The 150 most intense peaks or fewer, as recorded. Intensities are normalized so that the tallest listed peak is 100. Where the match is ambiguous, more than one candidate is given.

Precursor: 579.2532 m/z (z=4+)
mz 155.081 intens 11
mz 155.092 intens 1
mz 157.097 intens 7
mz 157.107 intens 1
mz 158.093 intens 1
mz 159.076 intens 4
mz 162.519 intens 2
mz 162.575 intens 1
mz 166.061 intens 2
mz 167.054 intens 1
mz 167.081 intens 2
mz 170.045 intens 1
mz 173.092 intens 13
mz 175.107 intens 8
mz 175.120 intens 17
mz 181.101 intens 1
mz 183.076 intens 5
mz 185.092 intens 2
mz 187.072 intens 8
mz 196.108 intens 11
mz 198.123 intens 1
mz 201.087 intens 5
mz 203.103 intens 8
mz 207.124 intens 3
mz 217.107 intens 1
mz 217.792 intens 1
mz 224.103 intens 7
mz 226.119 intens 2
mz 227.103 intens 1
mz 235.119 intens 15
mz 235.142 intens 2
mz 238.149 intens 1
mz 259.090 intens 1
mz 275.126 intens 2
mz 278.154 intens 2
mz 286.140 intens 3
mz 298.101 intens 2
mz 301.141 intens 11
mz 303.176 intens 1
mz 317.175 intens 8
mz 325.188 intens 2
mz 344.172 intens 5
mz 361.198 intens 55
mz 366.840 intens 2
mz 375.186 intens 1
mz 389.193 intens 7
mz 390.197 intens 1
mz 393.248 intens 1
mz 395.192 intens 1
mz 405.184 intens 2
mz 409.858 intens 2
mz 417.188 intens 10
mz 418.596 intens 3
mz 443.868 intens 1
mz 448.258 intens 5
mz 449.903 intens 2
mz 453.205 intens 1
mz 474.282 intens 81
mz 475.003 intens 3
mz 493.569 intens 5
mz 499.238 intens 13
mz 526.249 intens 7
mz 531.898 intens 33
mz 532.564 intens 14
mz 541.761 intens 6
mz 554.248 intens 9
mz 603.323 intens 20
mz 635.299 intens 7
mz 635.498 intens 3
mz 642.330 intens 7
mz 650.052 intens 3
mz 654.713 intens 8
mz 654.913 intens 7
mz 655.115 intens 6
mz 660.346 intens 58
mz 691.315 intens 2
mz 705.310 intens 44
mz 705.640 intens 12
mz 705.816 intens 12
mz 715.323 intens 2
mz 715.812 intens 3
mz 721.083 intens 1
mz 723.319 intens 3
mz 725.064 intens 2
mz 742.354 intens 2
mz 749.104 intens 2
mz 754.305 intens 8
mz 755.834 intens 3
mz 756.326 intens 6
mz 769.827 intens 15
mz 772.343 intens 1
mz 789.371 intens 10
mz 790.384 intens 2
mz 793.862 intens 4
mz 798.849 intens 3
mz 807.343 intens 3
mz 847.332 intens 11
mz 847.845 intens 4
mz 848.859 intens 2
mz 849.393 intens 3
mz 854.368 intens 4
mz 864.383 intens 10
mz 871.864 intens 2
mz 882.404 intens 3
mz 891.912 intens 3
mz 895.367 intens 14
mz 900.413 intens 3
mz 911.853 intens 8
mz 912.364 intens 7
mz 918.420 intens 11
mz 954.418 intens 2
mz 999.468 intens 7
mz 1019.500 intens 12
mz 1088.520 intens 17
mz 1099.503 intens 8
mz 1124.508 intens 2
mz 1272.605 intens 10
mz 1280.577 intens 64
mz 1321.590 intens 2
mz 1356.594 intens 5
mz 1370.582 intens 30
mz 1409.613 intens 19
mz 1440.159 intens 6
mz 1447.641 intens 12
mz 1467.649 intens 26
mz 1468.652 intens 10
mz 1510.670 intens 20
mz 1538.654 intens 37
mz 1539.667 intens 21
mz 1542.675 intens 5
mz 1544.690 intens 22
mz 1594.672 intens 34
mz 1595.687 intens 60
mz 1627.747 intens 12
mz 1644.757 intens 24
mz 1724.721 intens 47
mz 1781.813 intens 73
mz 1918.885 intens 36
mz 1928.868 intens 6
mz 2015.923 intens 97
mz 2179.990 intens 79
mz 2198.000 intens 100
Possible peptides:
* EAPHHS[+79.9663]KEREDEEGELWR 0.99
Mods: phosphorylation on S6; Elemental formula: C94H141N30O37P; Monoisotopic mass: 2312.9812 Da; Explained intensity: 42%; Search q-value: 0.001; Protein match: Chromogranin-A (chga, A0A6P6RMC8)
Peak identities:
ion	m/z
y1 +R	175.120
y2 +W	361.198
y2 2+	181.101
y3 +L	474.282
y4 +E	603.323
y5 +G	660.346
y6 2+ +E	395.192
y7 +E	918.420
y11	1447.641
y13 2+ +S[+79.9663]K	871.864
y16 3+ +PHH	705.310
b2 +EA	201.087
y1-H2O	157.107
y1-NH3	158.093
y2-NH3	344.172
y5-H2O	642.330
y7-H2O	900.413
y11-H2O 2+	715.323
y11-NH3 2+	715.812
y13-H3PO4	1644.757
y13-H2O	1724.721
y14-H3PO4	1781.813
y15-H3PO4	1918.885
y16-H3PO4	2015.923
b2-H2O	183.076
b4-H2O	417.188
b5-H2O	554.248
b12-H2O 2+	754.305
b14-H3PO4 2+	807.343
b14-H2O 2+	847.332
b15-H2O 2+	911.853
a2	173.092
internal-EG-CO	159.076
internal-EG	187.072
internal-PH-CO	207.124
internal-PH	235.119
internal-EE	259.090
internal-HH	275.126
y16 3+ M+1	705.640

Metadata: Derived from Carassius carassius. The study asks how protein phosphorylation in the brain and liver of the anoxia-tolerant crucian carp changes during anoxia and reoxygenation. Fish were kept 5 days in normoxia, 5 days in anoxia, or 5 days in anoxia followed by 1 day of reoxygenation, and phosphopeptides were quantified label-free. This deposit holds only brain runs. Experimental condition: material: brain; extract: phosphopeptides (TiO2 enrichment). Cleavage enzyme: trypsin. These spectra were measured on Q Exactive.